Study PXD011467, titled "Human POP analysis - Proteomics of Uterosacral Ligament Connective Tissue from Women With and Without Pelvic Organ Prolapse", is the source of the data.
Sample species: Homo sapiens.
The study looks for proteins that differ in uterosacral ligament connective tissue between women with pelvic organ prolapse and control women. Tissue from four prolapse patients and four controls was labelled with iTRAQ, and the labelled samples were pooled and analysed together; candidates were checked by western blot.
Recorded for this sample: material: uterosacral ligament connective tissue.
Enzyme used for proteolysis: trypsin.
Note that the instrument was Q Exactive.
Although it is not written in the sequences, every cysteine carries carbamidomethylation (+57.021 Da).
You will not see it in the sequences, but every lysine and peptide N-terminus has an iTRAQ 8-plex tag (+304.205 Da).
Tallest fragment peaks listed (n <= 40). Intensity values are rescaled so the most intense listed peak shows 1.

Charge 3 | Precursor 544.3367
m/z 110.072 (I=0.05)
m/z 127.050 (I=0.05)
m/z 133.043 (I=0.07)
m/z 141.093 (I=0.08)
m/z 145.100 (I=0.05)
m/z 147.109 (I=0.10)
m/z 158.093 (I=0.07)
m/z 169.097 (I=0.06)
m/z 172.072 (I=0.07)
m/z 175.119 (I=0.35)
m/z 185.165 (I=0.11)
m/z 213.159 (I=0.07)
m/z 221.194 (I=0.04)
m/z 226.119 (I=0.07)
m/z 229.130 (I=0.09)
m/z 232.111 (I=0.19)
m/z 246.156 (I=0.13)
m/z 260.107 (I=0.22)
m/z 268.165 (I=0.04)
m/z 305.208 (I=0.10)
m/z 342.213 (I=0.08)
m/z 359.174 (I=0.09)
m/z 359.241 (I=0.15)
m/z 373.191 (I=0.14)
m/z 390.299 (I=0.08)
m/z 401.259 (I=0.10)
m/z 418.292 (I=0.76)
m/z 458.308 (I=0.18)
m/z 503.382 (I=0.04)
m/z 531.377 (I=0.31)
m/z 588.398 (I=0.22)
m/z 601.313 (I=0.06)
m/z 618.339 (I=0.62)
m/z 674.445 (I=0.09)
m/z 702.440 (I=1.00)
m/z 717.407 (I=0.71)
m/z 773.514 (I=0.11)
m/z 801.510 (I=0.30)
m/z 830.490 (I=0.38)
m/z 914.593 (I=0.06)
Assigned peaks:
175.119 y1 +R
246.156 y2 +A
359.241 y3 +L
458.308 y4 +V
618.339 y5 +C
717.407 y6 +V
830.490 y7 +L
418.292 b1 +L
531.377 b2 +L
588.398 b3 +G
702.440 b4 +N
801.510 b5 +V
914.593 b6 +L
158.093 y1-17
229.130 y2-17
342.213 y3-17
601.313 y5-17
390.299 a1
503.382 a2
674.445 a4
773.514 a5
172.072 internal-GN
185.165 internal-VL-28
213.159 internal-VL
232.111 internal-VC-28
260.107 internal-VC
359.174 internal-VCV
373.191 internal-LVC
133.043 C(cam) immonium
Possible peptides:
1) LLGNVLVCVLAR	99%
Molecular formula: C66[13C]7H131N20[15N]O18S | Calculated mass: 1629.9907 Da | Matched intensity: 90% | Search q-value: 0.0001 | Protein: Hemoglobin subunit delta (HBD, P02042) | Organism: Homo sapiens | Precursor neutral mass: 1629.988 Da